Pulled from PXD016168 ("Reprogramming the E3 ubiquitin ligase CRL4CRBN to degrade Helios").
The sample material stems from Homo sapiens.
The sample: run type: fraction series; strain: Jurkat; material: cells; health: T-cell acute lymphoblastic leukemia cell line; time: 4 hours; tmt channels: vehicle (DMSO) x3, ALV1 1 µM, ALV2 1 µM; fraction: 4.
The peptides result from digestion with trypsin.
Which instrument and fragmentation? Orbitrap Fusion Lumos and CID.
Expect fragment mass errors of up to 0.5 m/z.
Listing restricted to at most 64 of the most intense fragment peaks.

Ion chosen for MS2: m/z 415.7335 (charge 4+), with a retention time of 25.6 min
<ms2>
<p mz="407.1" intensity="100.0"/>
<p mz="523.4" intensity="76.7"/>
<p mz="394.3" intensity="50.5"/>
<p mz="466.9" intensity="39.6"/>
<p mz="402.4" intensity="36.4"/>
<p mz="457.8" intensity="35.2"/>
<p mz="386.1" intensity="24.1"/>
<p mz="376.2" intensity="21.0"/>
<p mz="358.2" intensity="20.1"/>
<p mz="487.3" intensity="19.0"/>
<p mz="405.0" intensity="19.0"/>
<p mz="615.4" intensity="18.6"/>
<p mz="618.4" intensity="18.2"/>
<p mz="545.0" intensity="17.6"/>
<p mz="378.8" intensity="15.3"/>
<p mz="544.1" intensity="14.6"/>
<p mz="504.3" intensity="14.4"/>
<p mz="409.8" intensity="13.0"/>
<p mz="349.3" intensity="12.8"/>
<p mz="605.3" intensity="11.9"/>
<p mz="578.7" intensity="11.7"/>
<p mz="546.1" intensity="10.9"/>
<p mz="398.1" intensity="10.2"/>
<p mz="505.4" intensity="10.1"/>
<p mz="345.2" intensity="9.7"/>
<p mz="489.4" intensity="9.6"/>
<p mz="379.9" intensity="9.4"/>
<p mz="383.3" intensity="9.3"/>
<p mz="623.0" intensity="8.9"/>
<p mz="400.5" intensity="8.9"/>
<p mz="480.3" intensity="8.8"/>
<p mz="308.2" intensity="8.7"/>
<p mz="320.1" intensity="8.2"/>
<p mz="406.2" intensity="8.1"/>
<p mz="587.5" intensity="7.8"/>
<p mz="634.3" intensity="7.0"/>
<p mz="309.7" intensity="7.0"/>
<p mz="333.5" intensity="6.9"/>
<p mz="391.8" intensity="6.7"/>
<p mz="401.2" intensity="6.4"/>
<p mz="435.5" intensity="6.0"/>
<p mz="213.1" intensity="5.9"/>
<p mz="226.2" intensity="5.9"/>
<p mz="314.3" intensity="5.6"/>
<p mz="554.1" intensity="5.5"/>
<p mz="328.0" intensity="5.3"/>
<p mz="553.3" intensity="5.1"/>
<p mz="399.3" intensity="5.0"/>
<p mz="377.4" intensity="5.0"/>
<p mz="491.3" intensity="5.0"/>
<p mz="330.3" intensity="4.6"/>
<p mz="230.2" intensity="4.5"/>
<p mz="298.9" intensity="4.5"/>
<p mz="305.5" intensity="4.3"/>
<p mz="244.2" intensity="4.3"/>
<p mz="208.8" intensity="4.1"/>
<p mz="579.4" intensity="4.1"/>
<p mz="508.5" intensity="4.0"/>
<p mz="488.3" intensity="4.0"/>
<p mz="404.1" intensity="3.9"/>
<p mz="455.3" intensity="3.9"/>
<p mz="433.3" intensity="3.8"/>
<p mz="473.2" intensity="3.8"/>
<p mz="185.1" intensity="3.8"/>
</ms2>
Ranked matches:
1. [TMT6plex]-QEQLEHLHAGLR (0.99)
Modifications: a TMT 6/10/11-plex tag on the N-terminus
Calculated monoisotopic mass: 1658.9055 Da
Error: -0.4 ppm
Share of listed intensity explained: 28%
Bonds covered: 8 of 11
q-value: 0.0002
Protein match: Transcription factor HIVEP2 (HIVEP2, P31629)
Matched peaks: a1 330.3; y3 345.2; b1 358.2; y7^2 402.4; y8^2 466.9; b2 487.3; b2 M+1 488.3; y9^2 523.4; y5 553.3; b3 615.4; b8^2 623.0